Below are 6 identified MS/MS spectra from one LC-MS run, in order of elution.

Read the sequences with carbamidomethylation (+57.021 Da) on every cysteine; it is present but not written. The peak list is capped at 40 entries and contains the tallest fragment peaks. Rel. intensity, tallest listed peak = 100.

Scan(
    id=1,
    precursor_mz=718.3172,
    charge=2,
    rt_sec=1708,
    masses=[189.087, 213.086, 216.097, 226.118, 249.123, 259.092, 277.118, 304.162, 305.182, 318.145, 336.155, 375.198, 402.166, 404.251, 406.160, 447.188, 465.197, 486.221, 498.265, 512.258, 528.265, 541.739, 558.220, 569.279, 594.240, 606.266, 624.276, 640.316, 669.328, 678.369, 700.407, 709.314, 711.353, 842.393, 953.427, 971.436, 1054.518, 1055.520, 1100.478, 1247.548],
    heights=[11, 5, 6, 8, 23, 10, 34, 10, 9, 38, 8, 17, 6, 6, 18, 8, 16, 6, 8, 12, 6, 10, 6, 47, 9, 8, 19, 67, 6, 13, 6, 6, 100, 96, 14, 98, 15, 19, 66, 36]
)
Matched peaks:
y2+: 304.162
y3+: 375.198
y4+: 512.258
y5+: 569.279
y6+: 640.316
y7+: 711.353
y8+: 842.393
y9+: 971.436
y9++: 486.221
y10+: 1100.478
y11+: 1247.548
y11++: 624.276
b2+: 189.087
b3+: 336.155
b4+: 465.197
b5+: 594.240
y9-H2O+: 953.427
y10-H2O++: 541.739
b3-H2O+: 318.145
b4-H2O+: 447.188
p-H2O++: 709.314
internal TF: 249.123
internal EE: 259.092
internal FE: 277.118
internal FEE: 406.160
Best hit: STFEEMAAGHAER
P(correct): 99%
Calculated monoisotopic mass: 1434.6198 Da; Mass error: +0.0 ppm; Measured neutral mass: 1434.620 Da; Residues the ladder does not order: S1-T2, E12-R13

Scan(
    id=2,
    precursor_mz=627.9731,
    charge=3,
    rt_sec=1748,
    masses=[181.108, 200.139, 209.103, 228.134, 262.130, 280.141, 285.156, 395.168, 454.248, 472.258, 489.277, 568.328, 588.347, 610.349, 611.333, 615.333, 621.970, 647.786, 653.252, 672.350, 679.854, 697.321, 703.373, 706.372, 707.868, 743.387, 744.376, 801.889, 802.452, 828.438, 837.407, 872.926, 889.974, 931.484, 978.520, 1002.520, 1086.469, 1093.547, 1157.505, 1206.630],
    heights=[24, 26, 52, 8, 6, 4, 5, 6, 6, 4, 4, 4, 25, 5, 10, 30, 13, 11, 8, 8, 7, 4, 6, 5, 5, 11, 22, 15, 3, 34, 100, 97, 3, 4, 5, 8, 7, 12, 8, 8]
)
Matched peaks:
y4+: 489.277
y5+: 588.347
y6+: 703.373
y8+: 931.484
y9+: 1002.520
y11++: 615.333
y12++: 679.854
y13++: 744.376
y14++: 801.889
y15++: 837.407
y16++: 872.926
b2+: 209.103
b3+: 280.141
b4+: 395.168
b6+: 653.252
b12++: 647.786
b13++: 697.321
b3-H2O+: 262.130
a2+: 181.108
p-H2O+++: 621.970
internal LN-CO: 200.139
internal LN: 228.134
Best hit: HAADEEARAEVDVLNSR
P(correct): 99%
Calculated monoisotopic mass: 1880.8977 Da; Mass error: -0.1 ppm; Measured neutral mass: 1880.897 Da; Residues the ladder does not order: A7-R8, E10-V11, L14-R17

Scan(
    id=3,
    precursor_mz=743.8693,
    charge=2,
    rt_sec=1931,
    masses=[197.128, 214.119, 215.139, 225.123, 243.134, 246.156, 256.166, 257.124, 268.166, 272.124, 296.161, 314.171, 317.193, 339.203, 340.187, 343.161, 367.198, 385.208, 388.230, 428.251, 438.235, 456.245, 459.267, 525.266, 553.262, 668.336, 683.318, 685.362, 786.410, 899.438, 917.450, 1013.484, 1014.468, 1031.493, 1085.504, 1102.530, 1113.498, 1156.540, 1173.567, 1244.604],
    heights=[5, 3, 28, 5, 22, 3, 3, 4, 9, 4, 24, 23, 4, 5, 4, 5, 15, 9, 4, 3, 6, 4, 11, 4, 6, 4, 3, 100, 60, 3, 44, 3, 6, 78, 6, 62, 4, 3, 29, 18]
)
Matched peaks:
y2+: 246.156
y3+: 317.193
y4+: 388.230
y5+: 459.267
y7+: 685.362
y8+: 786.410
y9+: 917.450
y10+: 1031.493
y11+: 1102.530
y12+: 1173.567
y13+: 1244.604
b2+: 243.134
b3+: 314.171
b4+: 385.208
b5+: 456.245
y7-NH3+: 668.336
y10-H2O+: 1013.484
y10-NH3+: 1014.468
y11-NH3+: 1085.504
y12-NH3+: 1156.540
b2-H2O+: 225.123
b3-H2O+: 296.161
b4-H2O+: 367.198
b5-H2O+: 438.235
b6-NH3+: 553.262
b7-H2O+: 683.318
a2+: 215.139
a5+: 428.251
internal AAA: 214.119
internal LAA: 256.166
internal AAN: 257.124
internal EAA: 272.124
internal EAAA: 343.161
Best hit: ELAAANMTPEAAAAR
P(correct): 99%
Calculated monoisotopic mass: 1485.7246 Da; Mass error: -0.4 ppm; Measured neutral mass: 1485.724 Da; Residues the ladder does not order: E1-L2, P9-E10, A14-R15

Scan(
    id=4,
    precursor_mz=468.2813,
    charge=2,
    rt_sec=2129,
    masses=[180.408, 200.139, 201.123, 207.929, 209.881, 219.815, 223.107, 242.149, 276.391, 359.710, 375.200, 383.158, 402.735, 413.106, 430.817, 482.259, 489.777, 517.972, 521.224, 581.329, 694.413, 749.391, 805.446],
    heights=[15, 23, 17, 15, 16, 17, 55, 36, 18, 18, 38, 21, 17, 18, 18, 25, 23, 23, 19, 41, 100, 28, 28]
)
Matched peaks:
y4+: 482.259
y5+: 581.329
y6+: 694.413
b2+: 242.149
y7-NH3+: 805.446
y7-H2O++: 402.735
Best hit: IQIVSTFK
P(correct): 90%
Calculated monoisotopic mass: 934.5488 Da; Mass error: -0.8 ppm; Measured neutral mass: 934.548 Da; Residues the ladder does not order: I1-Q2, S5-K8

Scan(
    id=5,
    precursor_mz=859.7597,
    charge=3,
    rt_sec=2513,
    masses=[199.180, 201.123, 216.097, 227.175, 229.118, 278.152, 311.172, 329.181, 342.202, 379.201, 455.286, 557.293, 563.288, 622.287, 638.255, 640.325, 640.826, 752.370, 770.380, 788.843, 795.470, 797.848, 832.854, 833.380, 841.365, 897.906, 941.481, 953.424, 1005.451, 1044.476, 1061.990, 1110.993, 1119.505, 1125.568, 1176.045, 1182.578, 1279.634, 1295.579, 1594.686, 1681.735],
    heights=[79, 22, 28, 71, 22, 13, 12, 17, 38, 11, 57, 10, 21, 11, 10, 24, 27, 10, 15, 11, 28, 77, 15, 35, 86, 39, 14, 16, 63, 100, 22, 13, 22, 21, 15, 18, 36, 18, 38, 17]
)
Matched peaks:
y2+: 278.152
y3+: 379.201
y6+: 622.287
y8+: 833.380
y10+: 1044.476
y12+: 1295.579
y15+: 1594.686
y15++: 797.848
y16+: 1681.735
y16++: 841.365
y17++: 897.906
y19++: 1005.451
y20++: 1061.990
y21++: 1119.505
y22++: 1176.045
b2+: 227.175
b4+: 455.286
y15-H2O++: 788.843
y16-NH3++: 832.854
y18-NH3++: 953.424
y21-NH3++: 1110.993
a2+: 199.180
internal IS: 201.123
internal SQ: 216.097
internal LD: 229.118
internal ISQ-H2O: 311.172
internal ISQ: 329.181
internal LLD: 342.202
Best hit: LLLDISQLSPSDNHPNPNGGETMK
P(correct): 99%
Calculated monoisotopic mass: 2576.2541 Da; Mass error: +1.2 ppm; Measured neutral mass: 2576.257 Da; Residues the ladder does not order: S6-Q7, P10-D12, N13-H14, P15-N16, P17-N18, G19-E21, M23-K24

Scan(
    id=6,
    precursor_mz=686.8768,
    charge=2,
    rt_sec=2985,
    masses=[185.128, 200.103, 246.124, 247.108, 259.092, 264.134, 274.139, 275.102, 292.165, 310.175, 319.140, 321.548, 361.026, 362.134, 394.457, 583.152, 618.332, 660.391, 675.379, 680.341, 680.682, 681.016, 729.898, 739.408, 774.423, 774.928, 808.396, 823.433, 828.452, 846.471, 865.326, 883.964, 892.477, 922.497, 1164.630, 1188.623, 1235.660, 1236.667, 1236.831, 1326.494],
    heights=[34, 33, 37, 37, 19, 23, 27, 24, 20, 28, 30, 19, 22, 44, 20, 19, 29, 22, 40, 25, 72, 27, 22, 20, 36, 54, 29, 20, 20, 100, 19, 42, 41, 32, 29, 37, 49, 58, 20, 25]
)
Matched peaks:
y6+: 660.391
y7+: 846.471
y10+: 1188.623
b2+: 185.128
y7-H2O+: 828.452
Best hit: AIDNIWTELGIK
P(correct): 90%
Calculated monoisotopic mass: 1371.7398 Da; Mass error: -0.6 ppm; Measured neutral mass: 1371.739 Da; Residues the ladder does not order: A1-I2, D3-I5, T7-K12
Likely interfering peptide: QYSMAQIAELVDREIYK, 3+, precursor 686.35. Ions: y2+ 310.175, y6+ 823.433, y7+ 922.497, y9+ 1164.630, y10+ 1235.660

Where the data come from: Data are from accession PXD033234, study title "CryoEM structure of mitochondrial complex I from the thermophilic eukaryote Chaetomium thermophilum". The origin of the sample is Thermochaetoides thermophila. Sample conditions: material: purified mitochondrial complex I. Digest: trypsin. The peptide ions were fragmented by HCD; the mass spectrometer was Orbitrap Fusion Lumos.